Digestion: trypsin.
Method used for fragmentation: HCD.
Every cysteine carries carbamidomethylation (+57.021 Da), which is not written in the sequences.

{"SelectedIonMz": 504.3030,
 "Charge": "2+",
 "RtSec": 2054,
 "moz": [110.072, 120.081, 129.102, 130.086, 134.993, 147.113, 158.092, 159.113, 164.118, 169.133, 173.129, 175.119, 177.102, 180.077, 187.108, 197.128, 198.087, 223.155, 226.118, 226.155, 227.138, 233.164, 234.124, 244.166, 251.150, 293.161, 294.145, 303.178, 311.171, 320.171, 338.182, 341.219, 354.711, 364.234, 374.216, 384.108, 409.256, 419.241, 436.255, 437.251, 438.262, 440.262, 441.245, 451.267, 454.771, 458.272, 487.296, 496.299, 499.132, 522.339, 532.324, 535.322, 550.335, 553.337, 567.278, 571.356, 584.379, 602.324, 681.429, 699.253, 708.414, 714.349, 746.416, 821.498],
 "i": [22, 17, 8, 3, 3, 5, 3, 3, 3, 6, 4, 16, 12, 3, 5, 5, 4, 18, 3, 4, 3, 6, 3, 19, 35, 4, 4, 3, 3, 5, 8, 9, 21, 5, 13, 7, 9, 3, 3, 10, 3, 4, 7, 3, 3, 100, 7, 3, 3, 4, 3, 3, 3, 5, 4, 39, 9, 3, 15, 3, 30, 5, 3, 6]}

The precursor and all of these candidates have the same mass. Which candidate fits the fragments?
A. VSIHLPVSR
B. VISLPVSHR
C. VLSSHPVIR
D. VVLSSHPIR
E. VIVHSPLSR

VSIHLPVSR (A). For the b and y ions, the match counts are 10 for A, 4 for B, 5 for C, 2 for D and 2 for E.

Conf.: confident
What each peak is: [(458.272, "y4"), (571.356, "y5"), (251.150, "int(IH)"), (708.414, "y6"), (110.072, "imm. H"), (354.711, "y6^2"), (223.155, "int(IH-CO)"), (175.119, "y1"), (437.251, "b4"), (409.256, "a4"), (338.182, "int(SIH)"), (441.245, "y4-NH3"), (169.133, "int(PV-CO)"), (821.498, "y7"), (187.108, "b2"), (320.171, "int(SIH-H2O)"), (197.128, "int(PV)"), (364.234, "int(IHL)"), (522.339, "a5"), (440.262, "y4-H2O"), (159.113, "a2"), (158.092, "y1-NH3"), (550.335, "b5"), (451.267, "int(SIHL)"), (419.241, "b4-H2O"), (454.771, "y8^2"), (532.324, "b5-H2O")]